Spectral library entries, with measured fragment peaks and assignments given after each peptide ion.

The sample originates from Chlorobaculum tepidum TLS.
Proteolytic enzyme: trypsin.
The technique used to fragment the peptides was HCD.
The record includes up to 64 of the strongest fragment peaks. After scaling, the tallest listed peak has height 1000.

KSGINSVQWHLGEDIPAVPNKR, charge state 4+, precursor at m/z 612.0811
mz[184.132] = 28
mz[201.086] = 33
mz[221.014] = 25
mz[223.746] = 25
mz[249.122] = 30
mz[257.658] = 207 [y4++]
mz[268.165] = 56 [internal PAV]
mz[276.062] = 27
mz[277.118] = 73
mz[283.143] = 92
mz[284.124] = 98
mz[302.098] = 30 [internal GED]
mz[311.139] = 66
mz[348.155] = 33
mz[357.068] = 40
mz[388.150] = 32
mz[391.237] = 162 [y7++]
mz[403.283] = 27
mz[415.181] = 51 [internal LGED]
mz[417.255] = 68 [y3+]
mz[440.182] = 40
mz[447.190] = 39
mz[497.282] = 61 [y4-NH3+]
mz[513.277] = 246
mz[514.266] = 56
mz[514.309] = 1000 [y4+]
mz[514.343] = 25
mz[547.745] = 59
mz[552.243] = 53
mz[555.296] = 40
mz[555.361] = 64
mz[569.294] = 85 [b10++]
mz[584.352] = 135
mz[625.833] = 93 [b11++]
mz[684.415] = 168 [y6+]
mz[716.866] = 35
mz[718.868] = 78 [b13++]
mz[738.317] = 44
mz[767.376] = 61 [b14-H2O++]
mz[768.369] = 82
mz[776.380] = 696 [b14++]
mz[781.466] = 409 [y7+]
mz[814.442] = 43 [b8+]
mz[818.922] = 123
mz[824.411] = 49 [b15-NH3++]
mz[832.922] = 346 [b15++]
mz[866.385] = 34
mz[881.453] = 41 [b16++]
mz[916.961] = 37 [b17++]
mz[917.469] = 87
mz[1000.512] = 63 [b9+]
mz[1001.817] = 38
mz[1002.458] = 32
mz[1093.525] = 43
mz[1137.583] = 38 [b10+]
mz[1280.542] = 32
mz[1846.990] = 38
Estimated confidence: 0.99

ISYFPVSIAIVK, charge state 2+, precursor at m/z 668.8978
mz[183.113] = 50 [b2-H2O+]
mz[184.383] = 28
mz[185.092] = 39
mz[185.165] = 68 [internal IV-CO]
mz[197.128] = 71 [internal PV]
mz[199.180] = 34
mz[201.123] = 148 [b2+]
mz[211.144] = 54
mz[213.086] = 45
mz[213.160] = 50 [internal IV]
mz[217.949] = 33
mz[222.298] = 35
mz[223.107] = 62 [internal SY-CO]
mz[245.128] = 39 [internal FP]
mz[246.182] = 36 [y2+]
mz[251.103] = 89 [internal SY]
mz[257.445] = 34
mz[264.423] = 40
mz[283.144] = 201 [internal YF-CO]
mz[284.160] = 96 [internal PVS]
mz[303.171] = 36
mz[311.139] = 44 [internal YF]
mz[326.182] = 94
mz[343.209] = 1000
mz[343.227] = 24
mz[346.176] = 451 [b3-H2O+]
mz[364.187] = 119 [b3+]
mz[379.234] = 79
mz[397.242] = 67 [internal PVSI]
mz[398.172] = 46 [internal SYF]
mz[413.774] = 241 [y8++]
mz[430.303] = 86 [y4+]
mz[450.271] = 48
mz[466.305] = 41
mz[468.281] = 298 [internal PVSIA]
mz[483.259] = 45
mz[487.308] = 49 [y9++]
mz[563.354] = 46
mz[581.366] = 263 [internal PVSIAI]
mz[630.418] = 137 [y6+]
mz[651.345] = 59
mz[728.435] = 42
mz[729.488] = 96 [y7+]
mz[826.540] = 952 [y8+]
mz[865.439] = 68
mz[973.610] = 206 [y9+]
mz[1002.345] = 66
mz[1136.678] = 105 [y10+]
mz[1223.706] = 114 [y11+]
Estimated confidence: 0.99

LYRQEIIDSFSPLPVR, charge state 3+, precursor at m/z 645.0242
mz[183.149] = 105 [internal PL-CO]
mz[185.092] = 123 [internal SP]
mz[197.129] = 88 [internal PV]
mz[201.123] = 72 [internal ID-CO]
mz[203.066] = 48 [internal DS]
mz[207.113] = 83 [internal SF-CO]
mz[211.144] = 52 [internal PL]
mz[213.087] = 306
mz[214.155] = 43
mz[215.139] = 41
mz[229.118] = 81 [internal ID]
mz[235.108] = 61 [internal SF]
mz[249.160] = 36 [a2+]
mz[291.192] = 84 [y5++]
mz[298.140] = 38
mz[300.119] = 47
mz[312.156] = 189
mz[331.685] = 52
mz[334.709] = 48 [y6++]
mz[345.682] = 83 [b5++]
mz[354.214] = 162 [y3-NH3+]
mz[371.241] = 357 [y3+]
mz[388.227] = 164
mz[402.224] = 39 [b6++]
mz[425.240] = 49
mz[433.257] = 50 [b3+]
mz[450.246] = 123
mz[484.325] = 112 [y4+]
mz[516.280] = 37 [b8++]
mz[522.267] = 41
mz[544.809] = 42
mz[563.330] = 99
mz[577.273] = 37 [internal YRQE]
mz[581.377] = 1000 [y5+]
mz[662.361] = 76 [a5+]
mz[664.378] = 309
mz[668.409] = 620 [y6+]
mz[680.372] = 61
mz[690.357] = 454 [b5+]
mz[703.352] = 36
mz[734.347] = 203
mz[753.886] = 50
mz[755.407] = 43
mz[775.445] = 64 [a6+]
mz[777.462] = 316
mz[803.441] = 506 [b6+]
mz[815.477] = 155 [y7+]
mz[876.530] = 145
mz[888.530] = 61 [a7+]
mz[902.508] = 170 [y8+]
mz[916.525] = 130 [b7+]
mz[918.469] = 47
mz[991.556] = 135
mz[999.522] = 50 [y9-H2O+]
mz[1005.500] = 49
mz[1017.536] = 275 [y9+]
mz[1031.551] = 308 [b8+]
mz[1088.607] = 130
mz[1100.573] = 182 [b9-H2O+]
mz[1118.583] = 165 [b9+]
mz[1130.618] = 56 [y10+]
mz[1237.656] = 58
mz[1335.674] = 38
mz[1352.682] = 44 [b11+]
Estimated confidence: 0.99